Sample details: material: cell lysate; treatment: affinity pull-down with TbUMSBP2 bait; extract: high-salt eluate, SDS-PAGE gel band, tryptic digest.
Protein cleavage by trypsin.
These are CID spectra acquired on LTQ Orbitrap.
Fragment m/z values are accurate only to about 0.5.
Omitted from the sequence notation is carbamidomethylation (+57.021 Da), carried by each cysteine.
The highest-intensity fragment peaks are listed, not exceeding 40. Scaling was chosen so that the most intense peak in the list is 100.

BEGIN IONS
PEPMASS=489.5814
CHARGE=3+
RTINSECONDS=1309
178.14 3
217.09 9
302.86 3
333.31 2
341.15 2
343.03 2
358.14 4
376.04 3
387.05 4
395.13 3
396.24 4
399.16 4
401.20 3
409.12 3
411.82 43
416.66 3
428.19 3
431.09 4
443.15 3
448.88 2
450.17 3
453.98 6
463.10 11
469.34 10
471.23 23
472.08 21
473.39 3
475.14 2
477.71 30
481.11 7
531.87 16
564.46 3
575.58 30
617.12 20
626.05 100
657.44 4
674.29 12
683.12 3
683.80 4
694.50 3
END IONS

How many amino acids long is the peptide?
Number of residues: 14.

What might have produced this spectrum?
TDTSGVNVEGGFRK
Estimated confidence: very high, 99%
Could also be: none close

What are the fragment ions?
- b2, 217.09
- y12-18(3+), 411.82
- y8(2+), 453.98
- y10(2+), 531.87
- y5, 564.46
- y11(2+), 575.58
- y12(2+), 626.05
- y13-18(2+), 674.29